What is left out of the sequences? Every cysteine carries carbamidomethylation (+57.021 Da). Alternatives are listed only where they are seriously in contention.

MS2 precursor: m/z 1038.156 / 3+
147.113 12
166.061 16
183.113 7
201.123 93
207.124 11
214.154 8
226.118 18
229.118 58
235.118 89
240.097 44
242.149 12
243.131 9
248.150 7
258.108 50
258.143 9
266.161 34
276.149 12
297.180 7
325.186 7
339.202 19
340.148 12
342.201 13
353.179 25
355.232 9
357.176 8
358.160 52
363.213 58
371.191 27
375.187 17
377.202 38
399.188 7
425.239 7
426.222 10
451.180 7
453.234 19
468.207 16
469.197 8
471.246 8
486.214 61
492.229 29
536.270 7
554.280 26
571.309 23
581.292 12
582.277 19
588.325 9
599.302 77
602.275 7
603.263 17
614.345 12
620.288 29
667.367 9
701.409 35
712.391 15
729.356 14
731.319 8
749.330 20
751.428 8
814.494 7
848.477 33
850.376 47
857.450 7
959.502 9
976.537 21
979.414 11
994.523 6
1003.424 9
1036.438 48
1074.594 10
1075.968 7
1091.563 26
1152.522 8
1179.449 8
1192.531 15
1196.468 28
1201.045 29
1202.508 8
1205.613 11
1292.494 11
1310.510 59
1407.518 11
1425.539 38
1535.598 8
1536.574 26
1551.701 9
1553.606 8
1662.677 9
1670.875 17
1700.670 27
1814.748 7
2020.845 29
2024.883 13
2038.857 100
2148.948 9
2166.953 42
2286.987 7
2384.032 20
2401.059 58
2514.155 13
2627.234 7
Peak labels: 147.113 = y1 +K; 377.202 = y3 +TE; 492.229 = y4 +D; 620.288 = y5 +Q; 749.330 = y6 +E; 850.376 = y7 +T; 979.414 = y8 +E; 1036.438 = y9 +G; 1196.468 = y10 +C; 1310.510 = y11 +N; 1425.539 = y12 +D; 1553.606 = y13 +Q; 1700.670 = y14 +F; 2038.857 = y17 +PQL; 2166.953 = y18 +K; 1152.522 = y19(2+) +H; 2401.059 = y20 +P; 1201.045 = y20(2+); 2514.155 = y21 +L; 2627.234 = y22 +L; 229.118 = b2 +DL; 358.160 = b3 +E; 486.214 = b4 +Q; 599.302 = b5 +L; 712.391 = b6 +L; 1074.594 = b9 +PHK; 258.143 = y2-H2O; 602.275 = y5-H2O; 603.263 = y5-NH3; 731.319 = y6-H2O; 1179.449 = y10-NH3; 1292.494 = y11-H2O; 1407.518 = y12-H2O; 1535.598 = y13-H2O; 1536.574 = y13-NH3; 2020.845 = y17-H2O; 2148.948 = y18-H2O; 2286.987 = y19-NH3; 2384.032 = y20-NH3; 1192.531 = y20-NH3(2+); 340.148 = b3-H2O; 468.207 = b4-H2O; 469.197 = b4-NH3; 581.292 = b5-H2O; 582.277 = b5-NH3; 1670.875 = b14-NH3; 201.123 = a2; 571.309 = a5; 207.124 = int. PH-CO; 214.154 = int. QL-CO; 226.118 = int. PQ; 235.118 = int. PH; 240.097 = int. EQ-H2O; 242.149 = int. QL; 243.131 = int. LE; 258.108 = int. EQ; 266.161 = int. HK; 339.202 = int. PQL; 353.179 = int. LEQ-H2O; 355.232 = int. QLL; 363.213 = int. PHK; 371.191 = int. LEQ; 588.325 = int. PHKPQ; 701.409 = int. PHKPQL; 729.356 = int. PQLFQD
What it could be: {"DLEQLLPHKPQLFQDNCGETEQDTEK": "confident"}
PTMs: only the fixed ones
Theoretical neutral mass: 3111.4455 Da
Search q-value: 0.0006

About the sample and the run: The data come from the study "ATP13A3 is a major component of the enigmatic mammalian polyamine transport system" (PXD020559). The sample under study is from Cricetulus griseus. Proteins were digested with trypsin. Note that the instrument was Q Exactive HF. Note that fragments of known charge are reported as if singly charged.